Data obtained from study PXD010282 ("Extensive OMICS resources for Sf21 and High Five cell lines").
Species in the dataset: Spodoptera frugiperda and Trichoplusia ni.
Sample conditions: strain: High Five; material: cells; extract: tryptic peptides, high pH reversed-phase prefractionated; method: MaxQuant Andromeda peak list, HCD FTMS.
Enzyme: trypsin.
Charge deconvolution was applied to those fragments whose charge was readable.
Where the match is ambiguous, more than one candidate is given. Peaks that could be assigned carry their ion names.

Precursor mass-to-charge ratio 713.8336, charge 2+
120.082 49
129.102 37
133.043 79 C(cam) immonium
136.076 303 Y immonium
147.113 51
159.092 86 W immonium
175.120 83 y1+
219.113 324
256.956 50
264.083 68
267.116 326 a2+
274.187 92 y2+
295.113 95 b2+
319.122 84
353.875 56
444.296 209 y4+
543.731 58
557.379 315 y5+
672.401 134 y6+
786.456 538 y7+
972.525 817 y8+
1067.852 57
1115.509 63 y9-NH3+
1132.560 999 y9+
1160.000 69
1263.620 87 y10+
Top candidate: YMC(cam)WNDIGIVR
Estimated confidence: almost certain
PTMs: carbamidomethylation on C3
Calculated monoisotopic mass: 1425.6533 Da
Precursor mass error: -0.5 ppm
Backbone bonds with an ion: 9 of 10
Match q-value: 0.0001
Observed mass: 1425.653 Da
Order not fixed by the main ion series: G8-I9